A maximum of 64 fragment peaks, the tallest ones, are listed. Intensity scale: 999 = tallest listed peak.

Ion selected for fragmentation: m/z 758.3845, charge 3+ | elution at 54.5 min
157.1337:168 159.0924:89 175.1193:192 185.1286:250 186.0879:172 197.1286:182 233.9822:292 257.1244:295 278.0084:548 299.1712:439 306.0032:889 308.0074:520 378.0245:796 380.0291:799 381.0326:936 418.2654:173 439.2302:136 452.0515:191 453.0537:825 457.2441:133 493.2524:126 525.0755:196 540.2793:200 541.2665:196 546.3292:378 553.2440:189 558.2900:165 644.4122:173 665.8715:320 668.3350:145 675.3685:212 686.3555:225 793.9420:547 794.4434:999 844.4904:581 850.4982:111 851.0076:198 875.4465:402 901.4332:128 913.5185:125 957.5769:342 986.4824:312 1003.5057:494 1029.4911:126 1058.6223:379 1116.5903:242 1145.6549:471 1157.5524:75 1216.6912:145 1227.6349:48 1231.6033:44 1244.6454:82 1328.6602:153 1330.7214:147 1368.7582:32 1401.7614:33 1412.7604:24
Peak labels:
* 1003.5057 = y10
* 875.4465 = y9
* 546.3292 = y6
* 986.4824 = y10-NH3
* 1116.5903 = y11
* 686.3555 = b6
* 675.3685 = y7
* 540.2793 = b5-H2O
* 541.2665 = b5-NH3
* 418.2654 = y4
* 558.2900 = b5
* 668.3350 = b6-H2O
* 439.2302 = b4-H2O
* 457.2441 = b4
* 901.4332 = b8
* 1029.4911 = b9
* 493.2524 = y10-H2O++
* 1244.6454 = y12
* 1157.5524 = b10
* 1227.6349 = y12-NH3
Match: QLSQTQSQQQIQEAEGALASK [very high, 99%]
Modified residues: none
Elemental formula: C93H157N29O37
Calculated monoisotopic mass: 2272.1295 Da
Intensity explained: 24%
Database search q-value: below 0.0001
Protein match: Transcription factor 7-like 1 (Tcf7l1, Q9Z1J1)
Residues: 426-446
Taxon: Mus musculus
Residues whose order the peaks leave open: Q1-Q4, S7-Q8, E13-A14, G16-A17, L18-K21

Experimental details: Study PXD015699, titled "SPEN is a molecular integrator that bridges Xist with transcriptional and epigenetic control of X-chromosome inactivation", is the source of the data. Organism(s): Mus musculus. The study asks how the Xist-binding protein SPEN mediates gene silencing during X-chromosome loss of activity in mouse embryos and embryonic stem cells. Proteomics after GFP-trap pull-down from nuclear extracts was used to identify protein partners of SPEN's SPOC domain. Sample conditions: material: nuclear extract; extract: GFP-trap immunoprecipitate. The enzyme used for digestion was trypsin. Spectra were acquired by HCD fragmentation; the instrument was Q Exactive HF-X.